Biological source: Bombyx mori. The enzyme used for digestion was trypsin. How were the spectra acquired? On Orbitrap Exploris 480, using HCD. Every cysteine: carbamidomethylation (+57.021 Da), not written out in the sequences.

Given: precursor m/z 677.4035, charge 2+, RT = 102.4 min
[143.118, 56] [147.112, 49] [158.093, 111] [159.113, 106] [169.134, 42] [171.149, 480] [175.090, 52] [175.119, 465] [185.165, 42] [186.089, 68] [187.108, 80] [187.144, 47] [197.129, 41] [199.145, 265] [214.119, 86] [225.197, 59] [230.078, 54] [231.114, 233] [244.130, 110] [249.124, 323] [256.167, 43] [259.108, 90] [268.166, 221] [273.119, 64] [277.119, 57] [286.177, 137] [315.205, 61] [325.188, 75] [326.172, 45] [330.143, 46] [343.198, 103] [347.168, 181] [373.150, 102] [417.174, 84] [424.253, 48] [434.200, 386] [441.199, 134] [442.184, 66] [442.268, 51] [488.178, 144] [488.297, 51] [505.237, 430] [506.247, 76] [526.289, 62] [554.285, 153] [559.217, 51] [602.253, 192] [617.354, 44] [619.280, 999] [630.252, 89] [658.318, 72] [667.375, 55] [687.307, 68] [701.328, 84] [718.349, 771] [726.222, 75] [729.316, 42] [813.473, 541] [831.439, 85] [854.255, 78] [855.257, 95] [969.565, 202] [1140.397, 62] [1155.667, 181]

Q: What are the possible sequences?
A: VVSVGVPVEDLIK, 0.99

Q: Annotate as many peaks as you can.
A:
* 147.112 = y1
* 171.149 = a2
* 199.145 = b2
* 244.130 = internal SVG
* 256.167 = internal VGV
* 268.166 = b3-H2O
* 286.177 = b3
* 326.172 = internal PVE
* 343.198 = internal VSVG
* 424.253 = b5-H2O
* 441.199 = internal PVED
* 442.268 = b5
* 554.285 = internal PVEDL
* 617.354 = y5
* 813.473 = y7
* 969.565 = y9
* 1155.667 = y11

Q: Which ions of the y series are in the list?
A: y1, y5, y7, y9 and y11.

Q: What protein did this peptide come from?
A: Alanine--tRNA ligase, cytoplasmic (P21894), residues 697 to 709.